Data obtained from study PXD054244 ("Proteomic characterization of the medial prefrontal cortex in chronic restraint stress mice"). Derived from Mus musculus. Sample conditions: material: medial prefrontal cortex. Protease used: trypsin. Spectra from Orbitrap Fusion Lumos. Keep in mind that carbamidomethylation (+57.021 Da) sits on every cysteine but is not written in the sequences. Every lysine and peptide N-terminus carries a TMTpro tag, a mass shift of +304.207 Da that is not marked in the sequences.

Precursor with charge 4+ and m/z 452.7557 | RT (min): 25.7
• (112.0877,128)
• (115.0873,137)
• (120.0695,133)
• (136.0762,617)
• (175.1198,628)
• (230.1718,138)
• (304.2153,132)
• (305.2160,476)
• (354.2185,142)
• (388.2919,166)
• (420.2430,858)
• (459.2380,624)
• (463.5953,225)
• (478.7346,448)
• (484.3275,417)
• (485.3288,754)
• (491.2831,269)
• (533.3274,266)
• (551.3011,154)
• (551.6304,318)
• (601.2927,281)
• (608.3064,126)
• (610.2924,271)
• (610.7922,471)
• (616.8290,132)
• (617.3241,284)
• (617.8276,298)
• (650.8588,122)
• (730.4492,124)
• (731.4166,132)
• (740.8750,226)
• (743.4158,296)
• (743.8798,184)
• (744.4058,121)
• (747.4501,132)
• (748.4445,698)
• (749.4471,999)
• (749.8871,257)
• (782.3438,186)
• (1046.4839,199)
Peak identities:
304.2153  y2++
463.5953  y8+++
420.2430  b1
491.2831  b2
601.2927  b7++
650.8588  y7-NH3++
112.0877  Imm-R-NH3
136.0762  Imm-Y
305.2160  cleaved tag
Best match: DAYREFDRK
How sure: probable
Modified residues: only the fixed ones
Molecular formula: C68[13C]14H128N18[15N]4O23
Error: +3.5 ppm
Bonds covered: 3 of 8
Source protein: Rho GTPase-activating protein 1 (Arhgap1, Q5FWK3)
Location: 142-150
Protein's organism: Mus musculus